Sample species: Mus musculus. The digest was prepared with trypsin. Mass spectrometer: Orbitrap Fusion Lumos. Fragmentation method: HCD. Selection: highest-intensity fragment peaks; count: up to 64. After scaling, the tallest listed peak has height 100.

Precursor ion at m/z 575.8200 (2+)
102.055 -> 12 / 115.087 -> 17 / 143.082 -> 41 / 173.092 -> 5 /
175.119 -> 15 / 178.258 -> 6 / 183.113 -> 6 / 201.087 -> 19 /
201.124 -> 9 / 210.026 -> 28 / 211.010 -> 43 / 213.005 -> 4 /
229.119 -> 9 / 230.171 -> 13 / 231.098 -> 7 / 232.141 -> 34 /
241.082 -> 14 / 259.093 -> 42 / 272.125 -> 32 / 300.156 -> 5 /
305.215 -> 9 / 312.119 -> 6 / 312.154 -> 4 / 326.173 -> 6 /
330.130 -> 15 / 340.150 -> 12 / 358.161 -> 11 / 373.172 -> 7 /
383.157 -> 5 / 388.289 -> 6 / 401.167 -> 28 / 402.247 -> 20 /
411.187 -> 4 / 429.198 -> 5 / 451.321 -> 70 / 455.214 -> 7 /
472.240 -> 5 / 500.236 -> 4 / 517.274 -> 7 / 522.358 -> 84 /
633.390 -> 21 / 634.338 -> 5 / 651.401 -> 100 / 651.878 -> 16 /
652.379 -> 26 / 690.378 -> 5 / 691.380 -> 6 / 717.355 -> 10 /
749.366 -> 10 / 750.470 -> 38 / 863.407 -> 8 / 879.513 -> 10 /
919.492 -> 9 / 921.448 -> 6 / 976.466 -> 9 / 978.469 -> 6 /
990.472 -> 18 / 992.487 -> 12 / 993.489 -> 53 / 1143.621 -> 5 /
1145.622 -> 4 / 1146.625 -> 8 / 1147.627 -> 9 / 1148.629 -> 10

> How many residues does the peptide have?
Number of residues: 8.

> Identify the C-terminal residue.
Lysine, i.e. K.

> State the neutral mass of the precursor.
It is 1149.625 Da, since (m/z − 1.00728) × 2 gives that value.

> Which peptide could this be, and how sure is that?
{"AAEEVEAK[+304.2071]": "very high, 99%"}

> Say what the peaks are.
102.06  imm E
115.09  a2
143.08  b2
173.09  int AE-CO
201.09  int AE
201.12  int EV-CO
229.12  int EV
231.10  int EE-CO
241.08  int EE-H2O
259.09  int EE
272.13  b3
300.16  int VEA
305.22  whole tag
312.12  int AEE-H2O
330.13  int AEE
340.15  int EEV-H2O
358.16  int EEV
373.17  a4
383.16  b4-H2O
401.17  b4
429.20  int AEEV
451.32  y1
472.24  a5
500.24  b5
522.36  y2
633.39  y3-H2O
651.40  y3
750.47  y4
879.51  y5

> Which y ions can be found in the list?
y1, y2, y3, y4 and y5.

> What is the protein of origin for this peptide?
MICOS complex subunit Mic19 (Chchd3, Q9CRB9), residues 166 to 173.